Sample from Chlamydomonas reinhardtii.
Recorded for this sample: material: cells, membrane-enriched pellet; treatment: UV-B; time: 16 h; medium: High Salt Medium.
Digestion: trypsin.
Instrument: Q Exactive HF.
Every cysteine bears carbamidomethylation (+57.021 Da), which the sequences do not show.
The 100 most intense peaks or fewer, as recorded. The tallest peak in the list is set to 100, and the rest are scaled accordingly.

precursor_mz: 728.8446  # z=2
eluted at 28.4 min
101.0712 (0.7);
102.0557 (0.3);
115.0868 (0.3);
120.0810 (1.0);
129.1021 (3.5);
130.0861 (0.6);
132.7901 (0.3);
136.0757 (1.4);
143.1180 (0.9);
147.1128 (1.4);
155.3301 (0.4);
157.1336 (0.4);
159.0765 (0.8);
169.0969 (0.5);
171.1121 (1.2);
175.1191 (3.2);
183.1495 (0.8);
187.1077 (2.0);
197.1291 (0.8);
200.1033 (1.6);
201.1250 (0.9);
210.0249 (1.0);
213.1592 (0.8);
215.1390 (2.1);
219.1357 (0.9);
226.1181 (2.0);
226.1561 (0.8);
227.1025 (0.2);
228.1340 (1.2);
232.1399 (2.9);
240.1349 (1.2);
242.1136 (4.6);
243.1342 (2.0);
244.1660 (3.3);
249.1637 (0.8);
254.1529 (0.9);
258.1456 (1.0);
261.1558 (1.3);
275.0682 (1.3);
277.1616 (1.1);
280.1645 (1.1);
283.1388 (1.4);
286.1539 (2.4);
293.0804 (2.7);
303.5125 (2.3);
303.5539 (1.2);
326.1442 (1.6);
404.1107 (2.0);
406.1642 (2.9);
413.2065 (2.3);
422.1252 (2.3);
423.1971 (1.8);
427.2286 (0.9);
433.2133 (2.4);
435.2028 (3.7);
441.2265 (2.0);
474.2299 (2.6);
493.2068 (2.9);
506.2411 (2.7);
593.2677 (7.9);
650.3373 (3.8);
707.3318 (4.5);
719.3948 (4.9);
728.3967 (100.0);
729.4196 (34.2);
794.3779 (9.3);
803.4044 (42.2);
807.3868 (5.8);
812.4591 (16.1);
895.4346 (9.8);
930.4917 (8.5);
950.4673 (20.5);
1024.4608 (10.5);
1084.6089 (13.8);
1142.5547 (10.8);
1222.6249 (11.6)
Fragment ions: {"147.1128": "y1 +K", "435.2028": "y3 +CQ", "506.2411": "y4 +A", "593.2677": "y5 +S", "803.4044": "y7 +PI", "950.4673": "y8 +F", "129.1021": "y1-18", "130.0861": "y1-17", "258.1456": "y2-17", "326.1442": "b5-18", "101.0712": "a2", "120.0810": "Imm-F", "136.0757": "Imm-Y"}
Candidate peptides:
  AGSGAYFPISACQK, 90%
Modified residues: only the fixed ones
Formula: C64H97N17O20S
Explained intensity: 22%
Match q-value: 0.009
Precursor neutral mass: 1455.675 Da